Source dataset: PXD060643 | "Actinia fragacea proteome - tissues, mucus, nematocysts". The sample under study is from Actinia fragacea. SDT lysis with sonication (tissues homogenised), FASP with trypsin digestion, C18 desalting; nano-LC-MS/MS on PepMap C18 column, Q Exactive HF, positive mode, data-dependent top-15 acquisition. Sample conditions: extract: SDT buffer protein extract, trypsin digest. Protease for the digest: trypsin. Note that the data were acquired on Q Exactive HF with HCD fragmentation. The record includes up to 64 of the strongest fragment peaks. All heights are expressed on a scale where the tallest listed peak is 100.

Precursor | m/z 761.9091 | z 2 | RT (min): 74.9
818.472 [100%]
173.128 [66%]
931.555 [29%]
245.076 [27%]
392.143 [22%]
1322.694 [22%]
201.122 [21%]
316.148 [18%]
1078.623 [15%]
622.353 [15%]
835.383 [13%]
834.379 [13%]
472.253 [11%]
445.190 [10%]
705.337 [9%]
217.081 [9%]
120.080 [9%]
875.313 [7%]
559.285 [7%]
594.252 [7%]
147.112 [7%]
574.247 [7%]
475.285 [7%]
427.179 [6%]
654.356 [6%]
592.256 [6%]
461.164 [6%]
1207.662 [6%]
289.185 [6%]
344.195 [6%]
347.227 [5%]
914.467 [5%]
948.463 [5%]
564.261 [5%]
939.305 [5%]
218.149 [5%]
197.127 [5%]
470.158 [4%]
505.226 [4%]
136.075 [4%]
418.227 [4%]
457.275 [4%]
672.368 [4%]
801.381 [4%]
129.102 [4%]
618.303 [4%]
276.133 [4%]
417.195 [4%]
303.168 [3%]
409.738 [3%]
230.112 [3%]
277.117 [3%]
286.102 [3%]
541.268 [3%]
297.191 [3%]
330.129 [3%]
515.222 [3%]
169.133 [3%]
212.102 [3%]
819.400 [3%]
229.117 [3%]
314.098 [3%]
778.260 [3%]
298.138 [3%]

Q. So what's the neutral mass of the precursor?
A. 1521.804 Da [(m/z − 1.00728) × 2].

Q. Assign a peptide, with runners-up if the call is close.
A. SIDEFLPVFQSLK
Conf.: 99%

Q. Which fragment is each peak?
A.
y1: 147.112
y3: 347.227
y4: 475.285
y5: 622.353
y7: 818.472
y7^2+: 409.738
y8: 931.555
y9: 1078.623
y10: 1207.662
y11: 1322.694
b2: 201.122
b3: 316.148
b4: 445.190
b5: 592.256
b6: 705.337
y1-H2O: 129.102
y4-H2O: 457.275
b3-H2O: 298.138
b4-H2O: 427.179
b5-H2O: 574.247
a2: 173.128
a4: 417.195
a5: 564.261
internal PV-CO: 169.133
internal PV: 197.127
internal DE-CO: 217.081
internal ID: 229.117
internal DE: 245.076
internal FQ: 276.133
internal EF: 277.117
internal PVF: 344.195
internal DEF: 392.143
internal PVFQ: 472.253
internal IDEF: 505.226
internal PVFQS: 559.285
internal PVFQSL: 672.368
imm F: 120.080

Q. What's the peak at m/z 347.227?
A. Peak at m/z 347.227, assigned y3: the last 3 residues (SLK), charge 1+.

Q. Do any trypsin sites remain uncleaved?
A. No site was missed.

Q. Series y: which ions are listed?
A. y1, y3, y4, y5, y7, y8, y9, y10 and y11.